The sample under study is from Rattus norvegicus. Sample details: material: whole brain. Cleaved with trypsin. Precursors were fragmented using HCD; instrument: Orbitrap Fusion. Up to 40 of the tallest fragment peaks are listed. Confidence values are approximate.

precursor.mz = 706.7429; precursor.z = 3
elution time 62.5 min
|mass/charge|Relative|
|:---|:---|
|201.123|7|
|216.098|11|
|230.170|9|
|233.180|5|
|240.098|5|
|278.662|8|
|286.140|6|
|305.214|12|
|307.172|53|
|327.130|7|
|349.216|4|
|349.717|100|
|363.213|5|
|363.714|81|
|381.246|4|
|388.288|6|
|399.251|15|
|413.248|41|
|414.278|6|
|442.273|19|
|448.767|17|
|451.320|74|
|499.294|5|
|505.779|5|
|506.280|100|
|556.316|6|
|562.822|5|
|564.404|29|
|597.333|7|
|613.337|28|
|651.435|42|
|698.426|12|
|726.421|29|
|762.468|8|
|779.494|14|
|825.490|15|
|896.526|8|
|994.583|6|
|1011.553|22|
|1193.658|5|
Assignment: (tmtpro)-HGGGIVADLSQQSLK(tmtpro)
Assignment confidence: 0.99
Runners-up: -
Formula: C80[13C]14H158N22[15N]4O28; Calculated mass: 2117.2090 Da; Explained intensity: 81%; Bond coverage: 13 of 14; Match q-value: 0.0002; Measured neutral mass: 2117.207 Da; Residues whose order the peaks leave open: S10-Q11
Explained peaks: 201.123 is int. LS; 216.098 is int. SQ; 278.662 is b3(2+); 286.140 is int. VAD; 305.214 is tag ion; 307.172 is b4(2+); 363.714 is b5(2+); 381.246 is y4-18(2+); 413.248 is b6(2+); 414.278 is a1; 442.273 is b1; 448.767 is b7(2+); 451.320 is y1; 499.294 is b2; 506.280 is b8(2+); 556.316 is b3; 562.822 is b9(2+); 564.404 is y2; 597.333 is b10-18(2+); 613.337 is b4; 651.435 is y3; 698.426 is a5; 726.421 is b5; 762.468 is y4-17; 779.494 is y4; 825.490 is b6; 896.526 is b7; 994.583 is y6; 1011.553 is b8; 1193.658 is b10-18